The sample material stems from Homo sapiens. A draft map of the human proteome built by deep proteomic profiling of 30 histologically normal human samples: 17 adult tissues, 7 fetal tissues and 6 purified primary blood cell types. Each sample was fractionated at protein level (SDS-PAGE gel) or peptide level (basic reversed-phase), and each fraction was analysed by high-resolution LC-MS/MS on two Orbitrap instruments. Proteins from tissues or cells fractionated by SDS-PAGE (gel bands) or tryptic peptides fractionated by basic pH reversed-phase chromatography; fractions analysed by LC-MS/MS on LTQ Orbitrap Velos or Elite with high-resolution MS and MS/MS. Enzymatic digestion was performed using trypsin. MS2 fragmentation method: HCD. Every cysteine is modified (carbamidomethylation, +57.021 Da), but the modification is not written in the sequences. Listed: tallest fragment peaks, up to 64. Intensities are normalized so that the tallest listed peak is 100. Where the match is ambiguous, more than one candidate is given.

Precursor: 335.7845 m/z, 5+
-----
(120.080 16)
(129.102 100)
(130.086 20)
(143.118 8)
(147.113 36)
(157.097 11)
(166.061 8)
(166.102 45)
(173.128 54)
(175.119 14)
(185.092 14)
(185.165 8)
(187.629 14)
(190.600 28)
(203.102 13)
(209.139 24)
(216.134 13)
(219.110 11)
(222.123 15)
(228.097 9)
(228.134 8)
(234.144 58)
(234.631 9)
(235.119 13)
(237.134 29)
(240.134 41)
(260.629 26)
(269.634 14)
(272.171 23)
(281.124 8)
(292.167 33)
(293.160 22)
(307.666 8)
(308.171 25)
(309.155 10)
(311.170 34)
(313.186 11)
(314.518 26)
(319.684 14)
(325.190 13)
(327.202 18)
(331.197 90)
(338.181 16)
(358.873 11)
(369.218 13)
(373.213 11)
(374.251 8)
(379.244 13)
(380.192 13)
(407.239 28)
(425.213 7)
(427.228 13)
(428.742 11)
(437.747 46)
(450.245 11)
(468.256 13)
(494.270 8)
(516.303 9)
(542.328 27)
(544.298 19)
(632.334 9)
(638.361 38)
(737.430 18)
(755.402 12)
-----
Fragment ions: y1 = 147.113, y2 = 234.144, y3 = 331.197, y3^2 = 166.102, y4 = 468.256, y4^2 = 234.631, y6 = 638.361, y6^2 = 319.684, y7 = 737.430, y7^2 = 369.218, y8^2 = 437.747, y8^3 = 292.167, y9^3 = 325.190, y10^3 = 358.873, y1-H2O = 129.102, y1-NH3 = 130.086, y2-H2O = 216.134, y3-H2O = 313.186, y3-H2O^2 = 157.097, y4-H2O = 450.245, y8-H2O^2 = 428.742, b2-H2O = 240.134, b3-H2O = 311.170, b4-H2O = 425.213, int. PS = 185.092, int. TT = 203.102, int. VH-CO = 209.139, int. HP = 235.119, int. VH = 237.134, int. GIH = 308.171, int. TVH = 338.181, int. HVGI = 407.239
Best hit: EKANGTTVHVGIHPSK - 0.99
Elemental formula: C72H119N23O23
Matched intensity: 64%
Residues whose order the peaks leave open: E1-T6, G11-I12